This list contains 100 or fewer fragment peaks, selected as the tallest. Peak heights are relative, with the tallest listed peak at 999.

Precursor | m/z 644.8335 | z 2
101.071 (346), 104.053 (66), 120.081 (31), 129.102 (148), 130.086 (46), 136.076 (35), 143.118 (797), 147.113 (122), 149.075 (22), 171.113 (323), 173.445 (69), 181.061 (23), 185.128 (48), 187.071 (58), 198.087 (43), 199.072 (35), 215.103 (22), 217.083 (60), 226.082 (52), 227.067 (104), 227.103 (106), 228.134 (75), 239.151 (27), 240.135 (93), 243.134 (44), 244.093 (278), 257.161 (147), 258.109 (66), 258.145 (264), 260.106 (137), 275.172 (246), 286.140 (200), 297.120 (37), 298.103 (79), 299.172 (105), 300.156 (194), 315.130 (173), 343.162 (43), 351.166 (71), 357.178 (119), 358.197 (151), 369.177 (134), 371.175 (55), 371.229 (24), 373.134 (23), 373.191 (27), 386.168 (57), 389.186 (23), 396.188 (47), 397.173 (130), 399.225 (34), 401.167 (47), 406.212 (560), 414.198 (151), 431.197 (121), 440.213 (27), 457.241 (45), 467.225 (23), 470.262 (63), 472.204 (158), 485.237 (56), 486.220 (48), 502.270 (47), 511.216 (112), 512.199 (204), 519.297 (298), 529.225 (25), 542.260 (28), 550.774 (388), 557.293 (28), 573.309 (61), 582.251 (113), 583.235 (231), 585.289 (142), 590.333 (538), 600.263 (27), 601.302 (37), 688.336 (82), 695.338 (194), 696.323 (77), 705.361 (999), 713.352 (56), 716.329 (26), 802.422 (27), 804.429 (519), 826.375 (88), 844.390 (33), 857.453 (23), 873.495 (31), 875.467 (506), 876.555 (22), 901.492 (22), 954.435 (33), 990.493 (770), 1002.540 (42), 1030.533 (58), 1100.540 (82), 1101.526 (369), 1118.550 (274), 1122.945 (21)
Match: AVQDAVDALMQK
How sure: near certain
Monoisotopic mass: 1287.6493 Da
Error: +2.5 ppm
Backbone bonds with an ion: 10 of 11
Taxon: Homo sapiens
Measured neutral mass: 1287.652 Da
Residues the ladder does not order: A1-V2
Fragment matches: 705.361 -> y6, 143.118 -> a2, 990.493 -> y9, 406.212 -> y3, 590.333 -> y5, 804.429 -> y7, 875.467 -> y8, 550.774 -> y10-H2O^2+, 1101.526 -> y10-NH3, 101.071 -> Q immonium, 171.113 -> b2, 519.297 -> y4, 244.093 -> internal QD, 1118.550 -> y10, 258.145 -> y2-NH3, 275.172 -> y2, 286.140 -> internal DAV, 300.156 -> internal DAL, 315.130 -> internal QDA, 414.198 -> b4, 129.102 -> y1-H2O, 257.161 -> y2-H2O, 260.106 -> internal MQ, 397.173 -> b4-NH3, 147.113 -> y1, 431.197 -> internal DALM, 357.178 -> internal AVDA, 299.172 -> b3, 1100.540 -> y10-H2O, 688.336 -> y6-NH3, 228.134 -> internal VQ, 104.053 -> M immonium, 573.309 -> y5-NH3, 187.071 -> internal DA, 485.237 -> b5, 185.128 -> internal AL, 401.167 -> internal DAVD, 396.188 -> b4-H2O, 502.270 -> y4-NH3, 130.086 -> y1-NH3, 457.241 -> a5, 343.162 -> internal VQD, 399.225 -> internal VDAL, 373.191 -> internal LMQ, 389.186 -> y3-NH3, 857.453 -> y8-H2O, 467.225 -> b5-H2O, 215.103 -> internal VD

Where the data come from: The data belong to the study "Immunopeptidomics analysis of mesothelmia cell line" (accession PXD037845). Sample origin: Homo sapiens. Sample preparation did not include digestion with a protease. The peptides were measured on Orbitrap Fusion.